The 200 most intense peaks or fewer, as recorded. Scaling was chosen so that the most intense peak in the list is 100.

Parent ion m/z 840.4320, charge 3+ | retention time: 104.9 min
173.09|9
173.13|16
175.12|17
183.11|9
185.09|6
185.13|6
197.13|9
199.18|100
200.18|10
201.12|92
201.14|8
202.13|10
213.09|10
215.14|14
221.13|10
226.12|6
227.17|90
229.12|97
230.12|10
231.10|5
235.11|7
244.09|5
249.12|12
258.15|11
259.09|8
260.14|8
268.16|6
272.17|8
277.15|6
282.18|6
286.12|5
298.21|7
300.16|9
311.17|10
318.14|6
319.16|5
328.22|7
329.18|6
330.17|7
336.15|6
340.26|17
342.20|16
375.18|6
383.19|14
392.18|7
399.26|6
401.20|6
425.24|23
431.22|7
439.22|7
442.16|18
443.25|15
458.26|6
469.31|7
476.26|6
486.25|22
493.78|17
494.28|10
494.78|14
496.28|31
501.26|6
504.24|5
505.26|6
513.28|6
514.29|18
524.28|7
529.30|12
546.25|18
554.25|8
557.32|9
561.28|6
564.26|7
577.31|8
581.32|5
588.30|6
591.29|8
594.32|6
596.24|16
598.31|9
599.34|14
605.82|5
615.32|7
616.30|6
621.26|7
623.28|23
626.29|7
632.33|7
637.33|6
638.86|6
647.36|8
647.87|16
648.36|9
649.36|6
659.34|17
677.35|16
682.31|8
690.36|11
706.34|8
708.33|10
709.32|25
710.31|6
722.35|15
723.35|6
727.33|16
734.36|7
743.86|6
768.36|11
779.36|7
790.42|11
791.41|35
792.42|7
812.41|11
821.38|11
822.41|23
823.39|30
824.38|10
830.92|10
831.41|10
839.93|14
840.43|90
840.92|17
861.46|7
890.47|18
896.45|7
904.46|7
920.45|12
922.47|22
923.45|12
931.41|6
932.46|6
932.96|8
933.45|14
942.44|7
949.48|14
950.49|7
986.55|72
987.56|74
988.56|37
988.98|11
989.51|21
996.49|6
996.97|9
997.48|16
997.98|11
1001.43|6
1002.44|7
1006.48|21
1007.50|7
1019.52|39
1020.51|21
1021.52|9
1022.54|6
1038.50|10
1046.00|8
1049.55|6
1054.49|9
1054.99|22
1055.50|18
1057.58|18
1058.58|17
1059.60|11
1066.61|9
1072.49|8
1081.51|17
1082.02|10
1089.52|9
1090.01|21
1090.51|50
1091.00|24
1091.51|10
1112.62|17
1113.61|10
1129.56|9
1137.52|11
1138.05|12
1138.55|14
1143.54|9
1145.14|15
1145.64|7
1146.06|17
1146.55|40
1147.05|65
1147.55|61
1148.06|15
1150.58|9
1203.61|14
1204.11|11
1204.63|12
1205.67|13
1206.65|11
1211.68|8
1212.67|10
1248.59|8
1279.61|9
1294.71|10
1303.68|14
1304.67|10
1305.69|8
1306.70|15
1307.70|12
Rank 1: ILLADQGQSWKEEVVTVETW[+31.9898]R (high, 85%) / none of these (very low, 15%)
Mods: dioxidation on W20; Error: +1.5 ppm; Matched intensity: 32%; Neutral mass: 2518.274 Da
Annotation: 175.12 [y1], 199.18 [a2], 200.18 [a2 M+1], 227.17 [b2], 298.21 [internal-LLA], 300.16 [internal-LAD], 330.17 [internal-TVE], 340.26 [b3], 375.18 [y2-H2O], 399.26 [internal-VVTV], 431.22 [internal-TVET], 486.25 [internal-KEEV], 623.28 [y4], 722.35 [y5], 723.35 [y5 M+1], 790.42 [b14-H2O++], 823.39 [y6], 840.43 [precursor+++], 890.47 [b16-H2O++], 904.46 [y7-H2O], 922.47 [y7], 933.45 [y15++], 988.98 [y16-NH3++], 997.48 [y16++], 997.98 [y16++ M+1], 1046.00 [y17-H2O++], 1054.99 [y17++], 1055.50 [y17++ M+1], 1081.51 [y18-H2O++], 1090.51 [y18++], 1091.00 [y18++ M+1], 1091.51 [y18++ M+2], 1138.05 [y19-H2O++], 1138.55 [y19-H2O++ M+1], 1147.05 [y19++], 1147.55 [y19++ M+1], 1148.06 [y19++ M+2], 1150.58 [y9], 1203.61 [y20++], 1204.11 [y20++ M+1], 1279.61 [y10]

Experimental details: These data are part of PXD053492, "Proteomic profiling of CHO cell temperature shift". This one is from Cricetulus griseus. The sample: strain: CHO-K1 (monoclonal antibody producing); material: cells; medium: SFM-II; treatment: 37 °C (no shift). Proteins were subjected to digestion with trypsin. Instrument: Orbitrap Eclipse; fragmentation: HCD.